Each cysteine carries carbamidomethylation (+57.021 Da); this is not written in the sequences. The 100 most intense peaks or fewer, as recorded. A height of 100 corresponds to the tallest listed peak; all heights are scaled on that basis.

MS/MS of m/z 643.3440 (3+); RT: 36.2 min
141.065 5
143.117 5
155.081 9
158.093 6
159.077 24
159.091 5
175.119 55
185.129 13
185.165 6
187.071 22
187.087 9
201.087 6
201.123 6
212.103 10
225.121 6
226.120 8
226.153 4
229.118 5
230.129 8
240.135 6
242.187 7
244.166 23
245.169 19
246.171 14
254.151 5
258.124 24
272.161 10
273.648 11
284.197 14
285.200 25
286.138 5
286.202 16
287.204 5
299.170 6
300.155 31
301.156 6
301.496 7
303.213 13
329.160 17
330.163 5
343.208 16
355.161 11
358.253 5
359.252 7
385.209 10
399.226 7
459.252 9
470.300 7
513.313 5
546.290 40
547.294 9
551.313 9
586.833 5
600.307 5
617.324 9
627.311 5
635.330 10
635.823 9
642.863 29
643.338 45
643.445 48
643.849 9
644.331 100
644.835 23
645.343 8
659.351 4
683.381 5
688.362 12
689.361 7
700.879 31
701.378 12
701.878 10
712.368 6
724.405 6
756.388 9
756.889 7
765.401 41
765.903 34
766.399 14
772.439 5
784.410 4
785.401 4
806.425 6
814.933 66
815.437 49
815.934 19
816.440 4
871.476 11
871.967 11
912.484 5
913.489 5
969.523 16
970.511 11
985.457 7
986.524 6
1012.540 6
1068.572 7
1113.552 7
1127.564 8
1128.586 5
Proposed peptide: DAIVEGLRDGTLAAPHHR
Est. probability: 99%
Not ruled out: none in contention
Mods: none | Calculated monoisotopic mass: 1927.0024 Da | Bond coverage: 10 of 17 | Order taken from the database: D1-A2, G6-T11
Annotated peaks: {"175.119": "y1", "225.121": "y3(2+)", "546.290": "y4", "273.648": "y4(2+)", "617.324": "y5", "688.362": "y6", "700.879": "y13(2+)", "765.401": "y14(2+)", "814.933": "y15(2+)", "871.476": "y16(2+)", "187.071": "b2", "300.155": "b3", "399.226": "b4", "1127.564": "b11", "158.093": "y1-NH3", "756.388": "y14-H2O(2+)", "806.425": "y15-NH3(2+)", "159.077": "a2", "272.161": "a3", "643.338": "precursor(3+)", "185.129": "int AI", "201.123": "int VE-CO", "229.118": "int VE", "240.135": "int AAP", "284.197": "int AIV", "286.138": "int VEG", "301.156": "b3 isotope", "547.294": "y4 isotope", "689.361": "y6 isotope", "701.378": "y13(2+) isotope", "701.878": "y13(2+) 2nd isotope", "756.889": "y14-H2O(2+) isotope", "765.903": "y14(2+) isotope", "766.399": "y14(2+) 2nd isotope", "815.437": "y15(2+) isotope", "815.934": "y15(2+) 2nd isotope", "816.440": "y15(2+) 3rd isotope"}

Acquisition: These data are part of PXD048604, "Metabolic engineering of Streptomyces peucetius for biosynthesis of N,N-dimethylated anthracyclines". Sample source (organism): Streptomyces peucetius subsp. caesius. Proteins were digested with trypsin. The fragmentation method was HCD, and the measurements were made on Q Exactive HF.